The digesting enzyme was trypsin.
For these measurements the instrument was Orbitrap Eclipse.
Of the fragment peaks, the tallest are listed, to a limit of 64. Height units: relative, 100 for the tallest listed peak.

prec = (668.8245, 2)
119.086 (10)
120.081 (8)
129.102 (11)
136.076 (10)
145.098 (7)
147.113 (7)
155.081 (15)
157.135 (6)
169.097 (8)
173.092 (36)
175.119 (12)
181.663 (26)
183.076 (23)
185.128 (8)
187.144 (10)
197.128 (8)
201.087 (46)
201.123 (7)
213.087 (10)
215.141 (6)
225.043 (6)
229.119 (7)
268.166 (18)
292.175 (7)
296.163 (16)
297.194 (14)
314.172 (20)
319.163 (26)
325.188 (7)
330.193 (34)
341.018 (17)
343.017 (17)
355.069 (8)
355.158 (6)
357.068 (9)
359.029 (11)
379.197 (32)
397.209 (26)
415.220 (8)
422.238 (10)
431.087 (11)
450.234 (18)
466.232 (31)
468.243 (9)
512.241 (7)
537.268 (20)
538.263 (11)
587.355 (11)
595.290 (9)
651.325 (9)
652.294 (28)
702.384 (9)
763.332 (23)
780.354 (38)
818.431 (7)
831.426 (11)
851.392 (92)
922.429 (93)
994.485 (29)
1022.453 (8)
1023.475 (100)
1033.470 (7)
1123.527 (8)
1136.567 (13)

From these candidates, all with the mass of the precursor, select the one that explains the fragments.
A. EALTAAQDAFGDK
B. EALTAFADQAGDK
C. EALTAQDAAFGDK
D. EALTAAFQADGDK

Result: A, EALTAAQDAFGDK. b and y ions matched in the spectrum: 14 for A, 10 for B, 12 for C and 11 for D.

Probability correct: 99%
Fragment ions: {"y1": 147.113, "y3": 319.163, "y4": 466.232, "y5": 537.268, "y6": 652.294, "y7": 780.354, "y8": 851.392, "y9": 922.429, "y10": 1023.475, "y10++": 512.241, "y11": 1136.567, "b2": 201.087, "b3": 314.172, "b4": 415.220, "y1-H2O": 129.102, "y7-NH3": 763.332, "b2-H2O": 183.076, "b3-H2O": 296.163, "b4-H2O": 397.209, "b5-H2O": 468.243, "a2": 173.092, "int(AL-CO)": 157.135, "int(AL)": 185.128, "int(LT-CO)": 187.144, "int(LT-H2O)": 197.128, "int(LT)": 215.141, "immonium F": 120.081}